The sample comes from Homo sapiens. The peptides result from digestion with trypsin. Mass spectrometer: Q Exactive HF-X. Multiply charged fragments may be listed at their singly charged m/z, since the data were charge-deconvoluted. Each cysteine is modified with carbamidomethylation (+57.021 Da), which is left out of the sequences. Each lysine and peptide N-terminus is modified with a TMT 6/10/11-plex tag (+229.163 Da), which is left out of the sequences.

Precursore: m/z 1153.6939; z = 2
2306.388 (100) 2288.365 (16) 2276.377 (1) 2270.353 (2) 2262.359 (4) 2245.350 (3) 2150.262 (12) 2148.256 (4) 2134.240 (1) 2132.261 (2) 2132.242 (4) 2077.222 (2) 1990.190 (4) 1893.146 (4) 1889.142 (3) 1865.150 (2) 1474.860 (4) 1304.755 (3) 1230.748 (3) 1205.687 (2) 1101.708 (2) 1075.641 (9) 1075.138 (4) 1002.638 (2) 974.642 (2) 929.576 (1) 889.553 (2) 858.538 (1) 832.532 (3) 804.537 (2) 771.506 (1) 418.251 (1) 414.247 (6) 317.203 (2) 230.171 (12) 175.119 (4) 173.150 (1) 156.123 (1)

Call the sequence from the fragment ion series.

The uncharged mass of the precursor at m/z 1153.6939 (2+) is 2305.373 Da.

From a start of water plus a proton (19.018), the y ions read from the C-terminal end:
y1 175.119: +156.101 = R
y(n) 414.247: +239.128 = a stretch of undetermined residues
y(n) 771.506: +357.259 = K(+229.16)
y(n) 858.538: +87.032 = S
y(n) 929.576: +71.038 = A
y(n) 1205.687: +276.111 = a gap that may be E + F (this step gives no order)
y(n) 1304.755: +99.068 = V
y(n) 1474.860: +170.105 = a gap that may be A + V, or G + L/I (this step gives no order)
y(n) 1889.142: +414.282 = a gap that may be G + K(+229.16) (this step gives no order)
Intact peptide (MH+) less the final y ion: 417.24 = a gap that may be G + M, or S + T, after taking off the terminal +229.16 (this step gives no order)

The b ions, taken from the N-terminus, build up from a proton (1.007):
b1 317.203: +316.196 = S with the terminal +229.16
b2 418.251: +101.048 = T
b4 832.532: +414.281 = a gap that may be G + K(+229.16) (this step gives no order)
b5 889.553: +57.021 = G
b6 1002.638: +113.085 = L/I
b7 1101.708: +99.070 = V
b8 1230.748: +129.040 = E
b(n) 1893.146: +662.398 = a stretch of undetermined residues
b(n) 1990.190: +97.044 = P
b(n) 2132.261: +142.071 = perhaps A + A
The last b ion falls 156.11 short of MH+ minus water, which corresponds to R

Joining the ladders at b 1230.748 and y 929.576: 147.06 = F

What the steps support is ST<414.281>GLVEFASKP<142.071>R; they leave the rest open. I and L are not distinguished.

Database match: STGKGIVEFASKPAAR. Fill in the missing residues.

414.281 Da is GK(tmt), whose residues add up to 414.279.
142.071 Da is AA, whose residues add up to 142.074.
Peptide mass: 2305.373 Da (calculated).

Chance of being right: 0.99
Matched peaks:
m/z 175.119: y1
m/z 414.247: y4
m/z 771.506: y5
m/z 858.538: y6
m/z 929.576: y7
m/z 1205.687: y9
m/z 1304.755: y10
m/z 1474.860: y12
m/z 1889.142: y14
m/z 317.203: b1
m/z 418.251: b2
m/z 832.532: b4
m/z 889.553: b5
m/z 1002.638: b6
m/z 1101.708: b7
m/z 1230.748: b8
m/z 1893.146: b12
m/z 1990.190: b13
m/z 2132.261: b15
m/z 804.537: a4
m/z 974.642: a6
m/z 1865.150: a12
m/z 2306.388: p
m/z 230.171: tag ion